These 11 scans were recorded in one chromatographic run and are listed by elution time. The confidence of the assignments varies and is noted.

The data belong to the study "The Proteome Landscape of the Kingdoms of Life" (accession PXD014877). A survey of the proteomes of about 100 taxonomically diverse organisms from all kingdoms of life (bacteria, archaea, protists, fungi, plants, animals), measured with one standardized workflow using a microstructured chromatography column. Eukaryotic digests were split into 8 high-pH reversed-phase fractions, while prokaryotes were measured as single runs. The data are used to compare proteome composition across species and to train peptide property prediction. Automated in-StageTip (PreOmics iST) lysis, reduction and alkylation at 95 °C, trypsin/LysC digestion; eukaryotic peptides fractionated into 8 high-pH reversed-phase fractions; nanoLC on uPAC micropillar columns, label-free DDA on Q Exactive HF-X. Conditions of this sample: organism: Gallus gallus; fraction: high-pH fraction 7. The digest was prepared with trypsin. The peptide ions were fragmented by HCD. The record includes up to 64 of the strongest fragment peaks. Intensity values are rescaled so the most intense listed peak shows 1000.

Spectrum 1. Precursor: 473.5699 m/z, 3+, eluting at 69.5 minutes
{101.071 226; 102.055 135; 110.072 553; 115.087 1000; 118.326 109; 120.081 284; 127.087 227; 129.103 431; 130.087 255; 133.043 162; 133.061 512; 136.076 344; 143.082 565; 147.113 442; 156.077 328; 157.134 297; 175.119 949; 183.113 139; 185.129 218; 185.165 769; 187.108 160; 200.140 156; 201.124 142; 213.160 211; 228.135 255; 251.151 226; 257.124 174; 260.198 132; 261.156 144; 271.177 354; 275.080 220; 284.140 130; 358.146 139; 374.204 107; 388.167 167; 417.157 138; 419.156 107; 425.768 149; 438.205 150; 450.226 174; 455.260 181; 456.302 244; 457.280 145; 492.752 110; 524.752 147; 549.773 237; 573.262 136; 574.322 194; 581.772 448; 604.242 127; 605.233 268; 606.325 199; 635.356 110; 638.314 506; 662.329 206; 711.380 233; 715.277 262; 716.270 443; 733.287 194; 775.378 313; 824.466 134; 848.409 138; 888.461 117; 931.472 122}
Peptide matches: {"AALNC[+57.0215]IHSLSGM[+15.9949]K picked at isotope +1": 0.99}
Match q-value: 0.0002 | Source protein: HEAT repeat-containing protein 1 (HEATR1, A0A8V0Y8Z0) | Protein positions: 1022-1034 | Measured neutral mass: 1417.688 Da (M+1 peak)
Fragment matches: y1 = 147.113, y4 = 438.205, y6 = 638.314, y7 = 775.378, y8 = 888.461, y9^2+ = 524.752, y10^2+ = 581.772, b2 = 143.082, y1-18 = 129.103, y1-17 = 130.087, y4-64 = 374.204, y6-64 = 574.322, y7-64 = 711.380, y8-64 = 824.466, y9-64^2+ = 492.752, y10-64^2+ = 549.773, y10-17^2+ = 573.262, a2 = 115.087, internal-LNC[+57.0215] = 388.167, imm H = 110.072, imm C(cam) = 133.043

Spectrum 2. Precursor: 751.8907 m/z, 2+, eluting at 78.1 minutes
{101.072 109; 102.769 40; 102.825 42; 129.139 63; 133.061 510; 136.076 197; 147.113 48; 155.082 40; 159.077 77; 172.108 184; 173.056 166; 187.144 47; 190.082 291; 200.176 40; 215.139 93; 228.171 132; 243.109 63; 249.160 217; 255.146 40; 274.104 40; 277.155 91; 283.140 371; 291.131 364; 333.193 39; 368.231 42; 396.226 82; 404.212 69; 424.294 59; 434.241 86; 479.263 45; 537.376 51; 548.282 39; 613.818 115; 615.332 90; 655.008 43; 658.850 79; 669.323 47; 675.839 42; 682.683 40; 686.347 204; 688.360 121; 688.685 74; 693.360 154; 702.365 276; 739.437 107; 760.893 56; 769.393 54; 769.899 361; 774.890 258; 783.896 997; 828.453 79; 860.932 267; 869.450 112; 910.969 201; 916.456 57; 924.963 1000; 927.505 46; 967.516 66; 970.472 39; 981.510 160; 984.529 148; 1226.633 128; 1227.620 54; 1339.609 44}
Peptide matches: {"YINQGVSHAVTWK": 0.85, "anything else": 0.15}
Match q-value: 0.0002 | Source protein: Importin 7 (IPO7, A0A8V0ZGU8) | Protein positions: 328-340 | Measured neutral mass: 1501.767 Da
Fragment matches: y1 = 147.113, y2 = 333.193, y3 = 434.241, y8 = 927.505, y9 = 984.529, y11 = 1226.633, y11^2+ = 613.818, b2 = 277.155, b9 = 970.472, y10-17^2+ = 548.282, a2 = 249.160, imm Q = 101.072, imm Y = 136.076

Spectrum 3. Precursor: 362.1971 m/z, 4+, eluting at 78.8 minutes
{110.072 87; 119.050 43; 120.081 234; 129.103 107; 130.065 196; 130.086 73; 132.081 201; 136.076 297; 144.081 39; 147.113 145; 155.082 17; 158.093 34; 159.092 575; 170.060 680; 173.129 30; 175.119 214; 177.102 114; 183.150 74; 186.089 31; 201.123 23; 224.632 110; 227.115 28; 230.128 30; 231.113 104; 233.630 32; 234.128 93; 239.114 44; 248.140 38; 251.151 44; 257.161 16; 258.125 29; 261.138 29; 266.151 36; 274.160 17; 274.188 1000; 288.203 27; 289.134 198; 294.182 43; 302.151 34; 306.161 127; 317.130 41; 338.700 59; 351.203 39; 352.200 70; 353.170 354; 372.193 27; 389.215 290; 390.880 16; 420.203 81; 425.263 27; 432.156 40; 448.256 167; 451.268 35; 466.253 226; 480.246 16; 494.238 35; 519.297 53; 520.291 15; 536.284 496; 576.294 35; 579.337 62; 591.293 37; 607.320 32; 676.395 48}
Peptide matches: {"YLHENLPLPH[+57.0215]R": 0.40, "anything else": 0.60}
Measured neutral mass: 1444.759 Da
Fragment matches: y1 = 175.119, y3 = 466.253, y3^2+ = 233.630, y4 = 579.337, y5 = 676.395, y5^2+ = 338.700, y1-17 = 158.093, imm H = 110.072, imm Y = 136.076

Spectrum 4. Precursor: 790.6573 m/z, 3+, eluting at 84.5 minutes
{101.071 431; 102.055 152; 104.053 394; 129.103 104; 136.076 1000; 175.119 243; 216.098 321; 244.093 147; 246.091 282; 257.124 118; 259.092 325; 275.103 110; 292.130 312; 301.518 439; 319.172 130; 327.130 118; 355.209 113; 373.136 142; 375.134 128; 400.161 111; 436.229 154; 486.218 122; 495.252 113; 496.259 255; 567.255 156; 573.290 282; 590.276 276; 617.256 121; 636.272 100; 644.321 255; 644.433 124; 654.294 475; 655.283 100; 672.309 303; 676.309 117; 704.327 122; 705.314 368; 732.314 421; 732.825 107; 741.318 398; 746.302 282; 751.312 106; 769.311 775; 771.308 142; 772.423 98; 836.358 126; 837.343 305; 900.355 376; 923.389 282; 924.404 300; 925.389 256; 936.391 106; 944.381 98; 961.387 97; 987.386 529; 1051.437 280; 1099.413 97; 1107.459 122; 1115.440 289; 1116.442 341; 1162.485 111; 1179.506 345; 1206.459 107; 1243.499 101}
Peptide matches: {"MNEELESQYQQSMDSTM[+15.9949]SGR picked at isotope +3": 0.98}
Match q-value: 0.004 | Measured neutral mass: 2368.950 Da (M+3 peak)
Fragment matches: y1 = 175.119, y3 = 319.172, y5 = 567.255, y6 = 654.294, y7 = 769.311, y8 = 900.355, y9 = 987.386, y10 = 1115.440, y11 = 1243.499, b2 = 246.091, b3 = 375.134, b5 = 617.256, b6 = 746.302, b8 = 961.387, y6-18 = 636.272, y7-64 = 705.314, y7-18 = 751.312, y8-64 = 836.358, y11-64 = 1179.506, y16-18^2+ = 923.389, internal-NEE = 373.136, internal-NEEL = 486.218, imm Q = 101.071, imm E = 102.055, imm M = 104.053, imm Y = 136.076, y10 iso1 = 1116.442

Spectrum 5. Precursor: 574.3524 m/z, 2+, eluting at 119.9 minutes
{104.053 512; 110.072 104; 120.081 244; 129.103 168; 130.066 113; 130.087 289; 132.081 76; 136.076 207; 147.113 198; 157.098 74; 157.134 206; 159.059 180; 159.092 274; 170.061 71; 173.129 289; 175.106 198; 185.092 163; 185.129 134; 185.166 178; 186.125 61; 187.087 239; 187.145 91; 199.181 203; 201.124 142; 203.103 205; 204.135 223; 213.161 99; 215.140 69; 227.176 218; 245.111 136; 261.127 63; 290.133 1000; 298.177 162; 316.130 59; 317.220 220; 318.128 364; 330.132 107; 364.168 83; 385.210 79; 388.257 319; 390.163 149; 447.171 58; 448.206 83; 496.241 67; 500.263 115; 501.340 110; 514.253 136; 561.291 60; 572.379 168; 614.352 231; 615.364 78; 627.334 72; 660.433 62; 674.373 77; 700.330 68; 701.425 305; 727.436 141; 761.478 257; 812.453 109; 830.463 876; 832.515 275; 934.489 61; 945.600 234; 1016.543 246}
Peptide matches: {"TTLATSVTLLK": 0.99}
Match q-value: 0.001 | Measured neutral mass: 1146.690 Da
Fragment matches: y1 = 147.113, y6 = 660.433, y7 = 761.478, y8 = 832.515, y9 = 945.600, b2 = 203.103, b7 = 674.373, y1-18 = 129.103, y1-17 = 130.087, b2-18 = 185.092, b3-18 = 298.177, a2 = 175.106

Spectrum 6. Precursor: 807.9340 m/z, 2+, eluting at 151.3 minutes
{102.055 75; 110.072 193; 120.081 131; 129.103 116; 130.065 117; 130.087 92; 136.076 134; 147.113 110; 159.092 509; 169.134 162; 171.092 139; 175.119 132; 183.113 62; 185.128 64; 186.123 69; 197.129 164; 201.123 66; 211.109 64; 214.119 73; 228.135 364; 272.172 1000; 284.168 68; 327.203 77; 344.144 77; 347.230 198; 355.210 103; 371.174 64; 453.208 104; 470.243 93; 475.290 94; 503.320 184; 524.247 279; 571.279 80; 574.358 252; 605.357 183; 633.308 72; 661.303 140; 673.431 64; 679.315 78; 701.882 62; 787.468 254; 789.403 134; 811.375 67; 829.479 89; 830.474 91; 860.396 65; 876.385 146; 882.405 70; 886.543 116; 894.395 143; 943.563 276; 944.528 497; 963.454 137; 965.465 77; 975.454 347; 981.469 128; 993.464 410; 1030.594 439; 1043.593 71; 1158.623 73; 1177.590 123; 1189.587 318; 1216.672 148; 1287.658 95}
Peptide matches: {"LNVEDVPC[+57.0215]IVTLNK picked at isotope +1": 0.99}
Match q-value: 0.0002 | Source protein: Ribosomal RNA-processing protein 42 (EXOSC7, A0A8V0Z0X7) | Protein positions: 235-248 | Measured neutral mass: 1613.853 Da (M+1 peak)
Fragment matches: y1 = 147.113, y4 = 475.290, y5 = 574.358, y8 = 944.528, y9 = 1043.593, y10 = 1158.623, y11 = 1287.658, b2 = 228.135, b3 = 327.203, b5 = 571.279, y1-18 = 129.103, y1-17 = 130.087, b2-17 = 211.109, imm E = 102.055

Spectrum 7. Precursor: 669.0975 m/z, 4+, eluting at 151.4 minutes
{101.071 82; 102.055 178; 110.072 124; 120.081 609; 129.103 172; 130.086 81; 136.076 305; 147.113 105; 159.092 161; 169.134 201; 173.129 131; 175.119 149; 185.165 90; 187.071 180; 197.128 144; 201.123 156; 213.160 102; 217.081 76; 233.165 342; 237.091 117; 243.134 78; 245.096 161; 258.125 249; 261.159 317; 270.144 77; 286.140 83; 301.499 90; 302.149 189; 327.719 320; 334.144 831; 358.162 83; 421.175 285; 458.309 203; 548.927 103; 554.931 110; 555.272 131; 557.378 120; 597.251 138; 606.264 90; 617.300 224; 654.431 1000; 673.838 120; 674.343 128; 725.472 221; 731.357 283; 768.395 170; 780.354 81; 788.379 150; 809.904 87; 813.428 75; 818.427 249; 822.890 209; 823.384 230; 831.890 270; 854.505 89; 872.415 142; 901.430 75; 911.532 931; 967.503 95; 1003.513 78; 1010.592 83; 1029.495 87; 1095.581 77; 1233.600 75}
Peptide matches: {"KTFGHELSEFGLDNSVGEAPVVAIR picked at isotope +1": 0.99}
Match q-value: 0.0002 | Source protein: Protein disulfide-isomerase A3 (PDIA3, Q8JG64) | Protein positions: 303-327 | Measured neutral mass: 2672.361 Da (M+1 peak)
Fragment matches: y1 = 175.119, y4 = 458.309, y5 = 557.378, y6 = 654.431, y6^2+ = 327.719, y7 = 725.472, y8 = 854.505, y9 = 911.532, y10 = 1010.592, b7 = 813.428, b9 = 1029.495, b11 = 1233.600, b11^2+ = 617.300, b12^2+ = 673.838, b13^2+ = 731.357, b14^2+ = 788.379, b15^2+ = 831.890, b15^3+ = 554.931, b15-18^2+ = 822.890, b15-17^2+ = 823.384, b16-18^2+ = 872.415, b17-17^2+ = 901.430, internal-PV-28 = 169.134, internal-LS-28 = 173.129, internal-GE = 187.071, internal-PV = 197.128, internal-LS = 201.123, internal-SE = 217.081, internal-EL = 243.134, internal-GLD = 286.140, internal-SEFG = 421.175, imm E = 102.055, imm H = 110.072, imm F = 120.081, b12^2+ iso1 = 674.343

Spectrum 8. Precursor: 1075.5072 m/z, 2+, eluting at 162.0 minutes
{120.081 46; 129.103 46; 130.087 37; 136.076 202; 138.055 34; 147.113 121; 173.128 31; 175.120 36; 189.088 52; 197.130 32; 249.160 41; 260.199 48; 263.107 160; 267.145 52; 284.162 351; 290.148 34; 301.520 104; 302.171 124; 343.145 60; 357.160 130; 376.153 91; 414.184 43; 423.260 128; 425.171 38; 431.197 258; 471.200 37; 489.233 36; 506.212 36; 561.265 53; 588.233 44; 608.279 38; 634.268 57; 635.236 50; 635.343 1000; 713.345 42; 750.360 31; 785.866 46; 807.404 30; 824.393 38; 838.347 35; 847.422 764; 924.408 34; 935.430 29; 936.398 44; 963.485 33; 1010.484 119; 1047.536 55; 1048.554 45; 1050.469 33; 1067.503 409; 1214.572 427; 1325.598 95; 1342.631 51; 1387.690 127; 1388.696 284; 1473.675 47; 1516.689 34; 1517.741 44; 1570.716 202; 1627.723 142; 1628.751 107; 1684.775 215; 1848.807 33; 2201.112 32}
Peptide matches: {"TSIYGGPMQFGYPDPDYLK picked at isotope +1": 0.99}
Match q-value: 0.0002 | Source protein: E3 ubiquitin-protein ligase (DTX3L, A0A8V0ZF21) | Protein positions: 707-725 | Measured neutral mass: 2149.000 Da (M+1 peak)
Fragment matches: y1 = 147.113, y2 = 260.199, y3 = 423.260, y5 = 635.343, y6 = 750.360, y7 = 847.422, y8 = 1010.484, y9 = 1067.503, y10 = 1214.572, y11 = 1342.631, y12 = 1473.675, y13 = 1570.716, y13^2+ = 785.866, y14 = 1627.723, y15 = 1684.775, y16^2+ = 924.408, b2 = 189.088, b3 = 302.171, b9 = 935.430, y1-18 = 129.103, y1-17 = 130.087, y9-17 = 1050.469, y11-17 = 1325.598, b3-18 = 284.162, b6-18 = 561.265, internal-GGPM = 343.145, internal-PMQ = 357.160, internal-YPD = 376.153, internal-GPMQ = 414.184, internal-PDYL = 489.233, internal-PDPDY = 588.233, imm F = 120.081, imm Y = 136.076

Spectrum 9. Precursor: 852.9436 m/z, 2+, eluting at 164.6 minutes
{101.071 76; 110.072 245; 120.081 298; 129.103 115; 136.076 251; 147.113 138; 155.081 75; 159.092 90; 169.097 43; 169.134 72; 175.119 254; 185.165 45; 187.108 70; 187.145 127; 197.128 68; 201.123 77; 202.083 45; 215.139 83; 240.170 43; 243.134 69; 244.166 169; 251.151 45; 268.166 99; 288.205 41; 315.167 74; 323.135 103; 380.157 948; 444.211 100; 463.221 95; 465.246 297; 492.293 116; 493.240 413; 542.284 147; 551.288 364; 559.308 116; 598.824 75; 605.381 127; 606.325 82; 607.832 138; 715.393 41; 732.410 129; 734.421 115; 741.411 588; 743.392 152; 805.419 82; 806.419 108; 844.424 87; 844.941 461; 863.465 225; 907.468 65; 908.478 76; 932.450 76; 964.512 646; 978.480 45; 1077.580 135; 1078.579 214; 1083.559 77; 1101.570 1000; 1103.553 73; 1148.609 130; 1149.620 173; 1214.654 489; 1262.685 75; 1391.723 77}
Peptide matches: {"NSIEIAGLTPSFEGIR picked at isotope +1": 0.20, "KGEERGM[+15.9949]AVVVAEGTR": 0.05, "anything else": 0.75}
Measured neutral mass: 1703.873 Da (M+1 peak)
Fragment matches, assuming the first: y1 = 175.119, y2 = 288.205, y7 = 805.419, b2 = 202.083, b3 = 315.167, b4 = 444.211, b11 = 1083.559, y14-17^2+ = 743.392, imm F = 120.081, y7 iso1 = 806.419

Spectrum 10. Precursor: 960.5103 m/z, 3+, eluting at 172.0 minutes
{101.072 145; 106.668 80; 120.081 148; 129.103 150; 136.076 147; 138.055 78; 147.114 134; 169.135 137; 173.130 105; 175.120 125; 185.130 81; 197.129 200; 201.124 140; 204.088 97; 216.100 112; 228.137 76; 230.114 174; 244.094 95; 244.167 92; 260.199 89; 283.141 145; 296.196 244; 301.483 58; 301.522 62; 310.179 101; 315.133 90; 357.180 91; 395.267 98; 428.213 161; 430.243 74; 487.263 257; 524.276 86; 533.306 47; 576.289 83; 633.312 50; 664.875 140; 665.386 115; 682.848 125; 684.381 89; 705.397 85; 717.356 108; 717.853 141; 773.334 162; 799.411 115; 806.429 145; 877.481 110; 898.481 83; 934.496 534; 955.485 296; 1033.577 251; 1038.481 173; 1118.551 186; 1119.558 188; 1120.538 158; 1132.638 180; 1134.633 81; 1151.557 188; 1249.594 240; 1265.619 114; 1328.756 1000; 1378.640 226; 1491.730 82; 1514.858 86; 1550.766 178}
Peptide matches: {"DSEKPDTPPAINVSVPVVVGATTATSLGR picked at isotope +1": 0.99}
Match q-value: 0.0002 | Source protein: Protein MON2 homolog (MON2, A0A8V0YL88) | Protein positions: 1213-1241 | Measured neutral mass: 2878.509 Da (M+1 peak)
Fragment matches: y1 = 175.120, y5 = 533.306, y7 = 705.397, y8 = 806.429, y9 = 877.481, y10 = 934.496, y11 = 1033.577, y12 = 1132.638, y14 = 1328.756, y14^2+ = 664.875, y16 = 1514.858, b7 = 773.334, b10 = 1038.481, b11 = 1151.557, b11^2+ = 576.289, b12 = 1265.619, b12^2+ = 633.312, b13^2+ = 682.848, b15 = 1550.766, y9-18^2+ = 430.243, b14-18^2+ = 717.356, b14-17^2+ = 717.853, internal-VP-28 = 169.135, internal-SL-28 = 173.130, internal-AI = 185.130, internal-VP = 197.129, internal-SL = 201.124, internal-IN = 228.137, internal-GAT = 230.114, internal-VPV = 296.196, internal-VPVV = 395.267

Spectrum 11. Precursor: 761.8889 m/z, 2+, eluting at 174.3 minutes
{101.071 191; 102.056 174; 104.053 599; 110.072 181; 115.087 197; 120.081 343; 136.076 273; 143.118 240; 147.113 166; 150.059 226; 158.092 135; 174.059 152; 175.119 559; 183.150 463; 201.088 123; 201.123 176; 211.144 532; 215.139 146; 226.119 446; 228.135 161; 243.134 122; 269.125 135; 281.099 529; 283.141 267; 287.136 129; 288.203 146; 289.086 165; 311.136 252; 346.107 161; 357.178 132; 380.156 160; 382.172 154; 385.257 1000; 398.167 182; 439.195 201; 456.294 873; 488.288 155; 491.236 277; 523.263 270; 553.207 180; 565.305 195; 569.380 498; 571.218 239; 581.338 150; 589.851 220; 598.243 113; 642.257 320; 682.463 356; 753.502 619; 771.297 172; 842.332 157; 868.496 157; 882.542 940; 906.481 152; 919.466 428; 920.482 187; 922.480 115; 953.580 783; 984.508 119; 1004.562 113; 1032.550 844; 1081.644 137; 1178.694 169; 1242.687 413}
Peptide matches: {"NATVHPGLELPLMM": 0.99}
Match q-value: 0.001 | Measured neutral mass: 1521.763 Da
Fragment matches: y1 = 150.059, y2 = 281.099, y4 = 491.236, b3 = 287.136, b5 = 523.263, b9 = 919.466, b10 = 1032.550, b11^2+ = 565.305, b12 = 1242.687, b3-18 = 269.125, a2 = 158.092, imm E = 102.056, imm M = 104.053, imm H = 110.072